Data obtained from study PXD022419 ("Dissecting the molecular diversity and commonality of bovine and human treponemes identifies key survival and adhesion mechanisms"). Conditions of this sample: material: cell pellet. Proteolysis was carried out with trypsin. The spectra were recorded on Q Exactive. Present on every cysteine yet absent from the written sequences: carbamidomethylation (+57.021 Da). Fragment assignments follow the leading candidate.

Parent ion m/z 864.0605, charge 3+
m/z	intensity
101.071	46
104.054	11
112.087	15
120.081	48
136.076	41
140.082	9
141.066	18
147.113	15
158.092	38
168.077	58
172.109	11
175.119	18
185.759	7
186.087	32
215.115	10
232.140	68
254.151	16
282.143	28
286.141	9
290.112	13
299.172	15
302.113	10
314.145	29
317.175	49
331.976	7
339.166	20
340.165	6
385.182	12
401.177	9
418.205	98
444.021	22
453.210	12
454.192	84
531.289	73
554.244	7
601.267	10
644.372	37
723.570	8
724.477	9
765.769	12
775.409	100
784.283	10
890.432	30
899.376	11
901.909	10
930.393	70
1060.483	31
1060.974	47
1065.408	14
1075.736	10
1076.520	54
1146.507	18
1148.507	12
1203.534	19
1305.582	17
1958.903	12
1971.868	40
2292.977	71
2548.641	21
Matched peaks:
* 175.12 = y1 +R
* 232.14 = y2 +G
* 418.21 = y4 +GE
* 531.29 = y5 +I
* 644.37 = y6 +L
* 775.41 = y7 +M
* 890.43 = y8 +D
* 1076.52 = y9 +W
* 930.39 = y18^2
* 1060.48 = y20^2 +FI
* 1146.51 = y22^2 +GD
* 186.09 = b2 +QG
* 299.17 = b3 +L
* 215.12 = y2-NH3
* 401.18 = y4-NH3
* 168.08 = b2-H2O
* 282.14 = b3-NH3
* 339.17 = b4-NH3
* 453.21 = b5-H2O
* 454.19 = b5-NH3
* 601.27 = b6-NH3
* 101.07 = a1
* 158.09 = a2
* 286.14 = int(LGD)
* 302.11 = int(WD)
* 104.05 = immonium M
* 112.09 = immonium R-NH3
* 120.08 = immonium F
* 136.08 = immonium Y
Putative IDs:
  QGLGDFIGYSGPAGGDWDMLIGEGR + a sodium ion in place of a proton (+21.982 Da) (site open) (90%)
Precursor neutral mass: 2589.160 Da